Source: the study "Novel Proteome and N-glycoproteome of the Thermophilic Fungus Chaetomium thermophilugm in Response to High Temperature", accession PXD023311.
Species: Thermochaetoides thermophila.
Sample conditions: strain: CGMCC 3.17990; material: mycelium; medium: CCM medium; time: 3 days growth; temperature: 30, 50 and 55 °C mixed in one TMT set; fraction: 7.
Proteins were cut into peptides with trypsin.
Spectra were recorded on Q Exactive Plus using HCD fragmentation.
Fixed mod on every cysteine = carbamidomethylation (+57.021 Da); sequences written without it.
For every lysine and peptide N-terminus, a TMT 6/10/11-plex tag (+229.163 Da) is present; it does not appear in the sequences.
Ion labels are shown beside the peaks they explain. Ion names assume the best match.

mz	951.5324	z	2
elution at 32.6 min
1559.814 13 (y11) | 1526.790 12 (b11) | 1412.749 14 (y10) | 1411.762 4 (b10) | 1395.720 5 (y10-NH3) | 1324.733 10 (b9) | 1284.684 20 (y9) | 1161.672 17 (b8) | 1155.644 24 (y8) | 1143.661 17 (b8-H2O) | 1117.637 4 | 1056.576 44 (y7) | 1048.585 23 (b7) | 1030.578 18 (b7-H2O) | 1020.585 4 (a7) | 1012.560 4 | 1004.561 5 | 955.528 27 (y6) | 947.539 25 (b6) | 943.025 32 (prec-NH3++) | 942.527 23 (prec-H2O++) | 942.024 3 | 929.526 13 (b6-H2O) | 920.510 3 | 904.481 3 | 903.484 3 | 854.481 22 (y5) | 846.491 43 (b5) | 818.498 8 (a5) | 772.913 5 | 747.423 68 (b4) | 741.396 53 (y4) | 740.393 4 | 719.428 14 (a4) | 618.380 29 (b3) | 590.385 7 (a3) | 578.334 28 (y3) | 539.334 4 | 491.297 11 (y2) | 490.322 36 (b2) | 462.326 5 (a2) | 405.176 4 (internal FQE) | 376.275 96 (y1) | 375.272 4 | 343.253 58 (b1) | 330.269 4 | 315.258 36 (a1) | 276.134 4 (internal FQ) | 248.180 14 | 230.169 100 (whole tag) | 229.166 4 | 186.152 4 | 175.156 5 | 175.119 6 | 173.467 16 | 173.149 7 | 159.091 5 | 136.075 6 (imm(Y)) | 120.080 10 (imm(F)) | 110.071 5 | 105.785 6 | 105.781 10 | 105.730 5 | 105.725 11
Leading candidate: IFQEVTTIYSDK - 99%
PTMs: only the fixed ones; Precursor error: -2.6 ppm; Explained intensity: 87%; Cleavages seen: 11 of 11; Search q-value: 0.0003; Stretches of unproven order: none